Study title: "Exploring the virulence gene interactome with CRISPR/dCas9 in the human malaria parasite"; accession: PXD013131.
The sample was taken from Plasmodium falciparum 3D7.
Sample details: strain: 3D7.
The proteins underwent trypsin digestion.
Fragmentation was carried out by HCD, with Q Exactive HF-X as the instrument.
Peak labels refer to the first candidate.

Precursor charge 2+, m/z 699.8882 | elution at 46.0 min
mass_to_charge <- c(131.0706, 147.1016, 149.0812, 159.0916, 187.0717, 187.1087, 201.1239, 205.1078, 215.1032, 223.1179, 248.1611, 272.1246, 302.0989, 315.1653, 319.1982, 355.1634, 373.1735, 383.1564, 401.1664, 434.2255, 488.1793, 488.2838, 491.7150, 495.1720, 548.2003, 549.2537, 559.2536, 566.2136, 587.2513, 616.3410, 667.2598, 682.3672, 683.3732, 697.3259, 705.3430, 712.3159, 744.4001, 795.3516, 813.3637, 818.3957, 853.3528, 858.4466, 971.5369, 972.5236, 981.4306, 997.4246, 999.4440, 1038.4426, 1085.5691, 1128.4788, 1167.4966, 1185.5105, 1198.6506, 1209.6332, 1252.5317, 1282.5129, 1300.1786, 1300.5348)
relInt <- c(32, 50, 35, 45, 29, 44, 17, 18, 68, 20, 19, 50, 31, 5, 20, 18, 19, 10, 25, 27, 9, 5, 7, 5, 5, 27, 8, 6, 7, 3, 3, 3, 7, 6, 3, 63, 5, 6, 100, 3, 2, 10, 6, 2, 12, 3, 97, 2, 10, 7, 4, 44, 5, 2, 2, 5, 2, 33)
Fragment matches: 488.2838 [y4+] | 616.3410 [y5+ +Q] | 744.4001 [y6+ +Q] | 858.4466 [y7+ +N] | 971.5369 [y8+ +L] | 1085.5691 [y9+ +N] | 1198.6506 [y10+ +I] | 201.1239 [b2+ +SI]
Rank 1: SIINLNQQNNIK
Match probability: 90%
Modified residues: none
Chemical formula: C59H103N19O20
Calculated monoisotopic mass: 1397.7627 Da
Mass error: -0.6 ppm
Explained intensity: 6%
Cleavages seen: 7 of 11
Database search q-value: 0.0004
From protein: cGMP-dependent protein kinase (PKG, Q8I719)
Protein positions: 576-587
Organism: Plasmodium falciparum
Precursor neutral mass: 1397.762 Da